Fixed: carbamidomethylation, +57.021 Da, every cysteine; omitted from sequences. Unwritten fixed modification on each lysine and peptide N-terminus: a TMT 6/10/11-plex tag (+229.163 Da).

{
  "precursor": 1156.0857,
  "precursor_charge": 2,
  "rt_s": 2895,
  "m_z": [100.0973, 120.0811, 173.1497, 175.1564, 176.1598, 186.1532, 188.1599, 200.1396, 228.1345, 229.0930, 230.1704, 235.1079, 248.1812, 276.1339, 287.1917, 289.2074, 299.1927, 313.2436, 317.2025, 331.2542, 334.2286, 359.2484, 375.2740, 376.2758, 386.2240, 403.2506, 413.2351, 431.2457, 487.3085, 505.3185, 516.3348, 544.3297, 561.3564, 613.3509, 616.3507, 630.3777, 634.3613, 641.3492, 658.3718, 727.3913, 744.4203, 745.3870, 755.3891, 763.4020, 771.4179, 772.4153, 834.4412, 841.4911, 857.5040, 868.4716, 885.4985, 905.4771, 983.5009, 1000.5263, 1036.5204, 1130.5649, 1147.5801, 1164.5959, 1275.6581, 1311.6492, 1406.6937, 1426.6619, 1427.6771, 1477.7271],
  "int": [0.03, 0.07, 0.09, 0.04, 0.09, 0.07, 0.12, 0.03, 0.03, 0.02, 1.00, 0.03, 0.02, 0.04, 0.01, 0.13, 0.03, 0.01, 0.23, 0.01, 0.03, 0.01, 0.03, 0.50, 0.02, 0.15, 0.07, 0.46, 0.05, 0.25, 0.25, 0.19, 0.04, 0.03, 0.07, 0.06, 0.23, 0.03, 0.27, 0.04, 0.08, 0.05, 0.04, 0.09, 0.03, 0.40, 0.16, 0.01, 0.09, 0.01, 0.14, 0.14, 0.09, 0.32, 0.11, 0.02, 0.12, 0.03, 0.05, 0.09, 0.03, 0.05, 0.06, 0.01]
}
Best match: SNLNNIDFQMAAEEEK
Probability: 99%
Other contenders: nothing close
Molecular formula: C93[13C]8H161N23[15N]2O34S
Explained intensity: 87%
Bonds covered: 14 of 15
Measured neutral mass: 2310.157 Da
Residues the ladder does not order: F8-Q9
Peak annotations: {"230.17": "whole tag", "376.28": "y1", "431.25": "b2", "772.42": "b5", "1000.53": "b7", "658.37": "b4", "516.33": "a3", "505.32": "y2", "317.20": "b1", "634.36": "y3", "544.33": "b3", "834.44": "y5", "403.25": "a2", "885.50": "b6", "905.48": "y6", "289.21": "a1", "1036.52": "y7", "1311.65": "y9", "763.40": "y4", "983.50": "b7-NH3", "857.50": "a6", "744.42": "a5", "120.08": "imm F", "413.24": "b2-H2O", "616.35": "y3-H2O", "630.38": "a4", "1427.68": "y10 iso1", "1426.66": "y10", "1275.66": "b9", "487.31": "y2-H2O", "745.39": "y4-H2O", "755.39": "b5-NH3", "276.13": "internal-FQ", "1406.69": "b10", "641.35": "b4-NH3", "228.13": "internal-NL", "200.14": "internal-NL-CO", "1130.56": "b8-NH3", "229.09": "internal-NN", "868.47": "b6-NH3", "359.25": "y1-NH3", "1477.73": "b11"}

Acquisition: The sample was prepared from Mus musculus. Sample details: strain: C57BL/6 background; material: tibialis anterior muscle; health: mixed: healthy and Duchenne muscular dystrophy models; time: 80 weeks of age; multiplexed genotypes: wild type, mdx, mdx52 (3 mice each); fraction: IEF fraction 23. Protease used: trypsin. Spectra were acquired by HCD fragmentation; the instrument was Q Exactive.